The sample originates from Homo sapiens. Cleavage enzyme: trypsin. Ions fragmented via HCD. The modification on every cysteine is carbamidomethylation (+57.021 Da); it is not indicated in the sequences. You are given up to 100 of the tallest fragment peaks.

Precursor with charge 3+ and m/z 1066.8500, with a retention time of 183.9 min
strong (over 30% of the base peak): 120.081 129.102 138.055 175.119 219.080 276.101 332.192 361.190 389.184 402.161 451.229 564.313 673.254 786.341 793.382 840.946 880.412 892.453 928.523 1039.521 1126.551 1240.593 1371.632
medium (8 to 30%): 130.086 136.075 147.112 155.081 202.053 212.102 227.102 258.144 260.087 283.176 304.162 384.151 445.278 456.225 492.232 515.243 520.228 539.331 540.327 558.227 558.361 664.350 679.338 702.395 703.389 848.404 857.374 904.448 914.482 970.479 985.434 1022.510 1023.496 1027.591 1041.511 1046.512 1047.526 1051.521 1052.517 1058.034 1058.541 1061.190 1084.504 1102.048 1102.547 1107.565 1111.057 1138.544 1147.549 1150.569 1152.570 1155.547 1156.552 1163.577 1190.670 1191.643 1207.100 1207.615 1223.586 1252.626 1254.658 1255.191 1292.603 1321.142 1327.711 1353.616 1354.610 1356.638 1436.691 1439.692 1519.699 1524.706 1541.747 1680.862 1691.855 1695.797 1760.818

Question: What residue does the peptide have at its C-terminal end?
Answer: Lysine, i.e. K.

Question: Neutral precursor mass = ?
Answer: It comes to 3197.528 Da, via (m/z − 1.00728) × 3.

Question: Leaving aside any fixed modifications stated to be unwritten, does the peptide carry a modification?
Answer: Yes, as follows: carbamylation on the N-terminus.

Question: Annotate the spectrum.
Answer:
y1 +K 147.112
y3 +GQ 332.192
y4 +I 445.278
y5 +L 558.361
y10 928.523
y11 +V 1027.591
y12 +Y 1190.670
y13 +H 1327.711
y13^2 664.350
y17 1680.862
y17^2 840.946
y18^2 +F 914.482
y20^2 +SE 1022.510
y21^2 +A 1058.034
y22^2 +V 1107.565
y24^2 +AQ 1207.100
b4 558.227
b5 +D 673.254
b6 +I 786.341
b7 +A 857.374
b8 +Q 985.434
b9 +V 1084.504
b10 +A 1155.547
b12 +SE 1371.632
y1-18 129.102
y1-17 130.086
y2-17 258.144
y19-17^2 970.479
y25-18^2 1254.658
b12-18 1353.616
b12-17 1354.610
precursor-17^3 1061.190
immonium F 120.081
immonium Y 136.075
y21^2 13C 1058.541
b10 13C 1156.552

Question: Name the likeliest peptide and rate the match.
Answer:
1. (carb)-ETFHDIAQVASEFPGAQHYVGGNAALIGQK 0.99